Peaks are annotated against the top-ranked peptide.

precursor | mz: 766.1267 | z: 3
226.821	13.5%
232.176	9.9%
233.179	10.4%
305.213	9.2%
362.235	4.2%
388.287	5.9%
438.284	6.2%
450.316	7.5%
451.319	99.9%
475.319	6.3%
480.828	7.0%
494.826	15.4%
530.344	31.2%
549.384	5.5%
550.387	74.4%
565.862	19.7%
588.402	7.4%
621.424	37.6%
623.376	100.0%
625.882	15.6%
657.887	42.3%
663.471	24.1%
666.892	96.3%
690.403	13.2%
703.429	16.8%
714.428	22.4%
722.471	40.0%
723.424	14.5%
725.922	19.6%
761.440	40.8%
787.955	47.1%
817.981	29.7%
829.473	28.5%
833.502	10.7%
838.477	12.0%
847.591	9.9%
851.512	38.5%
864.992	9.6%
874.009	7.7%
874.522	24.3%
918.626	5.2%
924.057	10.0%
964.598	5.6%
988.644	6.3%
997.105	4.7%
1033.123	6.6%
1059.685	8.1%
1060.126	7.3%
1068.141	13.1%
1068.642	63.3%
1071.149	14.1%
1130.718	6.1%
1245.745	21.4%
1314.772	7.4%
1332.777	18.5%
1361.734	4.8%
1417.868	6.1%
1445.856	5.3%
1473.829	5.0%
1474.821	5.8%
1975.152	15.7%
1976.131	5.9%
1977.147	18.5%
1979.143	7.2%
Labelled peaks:
- y1, 451.319
- y2, 550.387
- y3, 621.424
- y4, 722.471
- y5, 851.512
- y6, 964.598
- b5 2+, 438.284
- b6, 988.644
- b6 2+, 494.826
- b7, 1059.685
- b7 2+, 530.344
- b8, 1130.718
- b8 2+, 565.862
- b9, 1245.745
- b9 2+, 623.376
- b10, 1332.777
- b10 2+, 666.892
- b11, 1445.856
- b12 2+, 787.955
- b13 2+, 838.477
- y5-H2O, 833.502
- b10-H2O, 1314.772
- b10-H2O 2+, 657.887
- b11-H2O 2+, 714.428
- b13-H2O 2+, 829.473
- b14-H2O 2+, 864.992
- a11, 1417.868
- tag ion, 305.213
Suggested sequence: [+304.2071]-RVTITIAADSIETAVK[+304.2071]
Match probability: 99%
Modifications: a TMTpro tag on the N-terminus and a TMTpro tag on K16 | Chemical formula: C89[13C]14H180N22[15N]4O31 | Calculated mass: 2295.3659 Da | Precursor error: -3.3 ppm | Matched intensity: 63% | Residues the ladder does not order: R1-T5
Apparently also in the isolation window: [+304.2071]-GLIDK[+304.2071]DEAAILVK[+304.2071] (3+, m/z 766.48): b2 475.319, b3 588.402, y3 663.471, b4 703.429, y5 847.591, y6 918.626

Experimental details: For digestion, trypsin was used. The measurements were made on Orbitrap Fusion Lumos.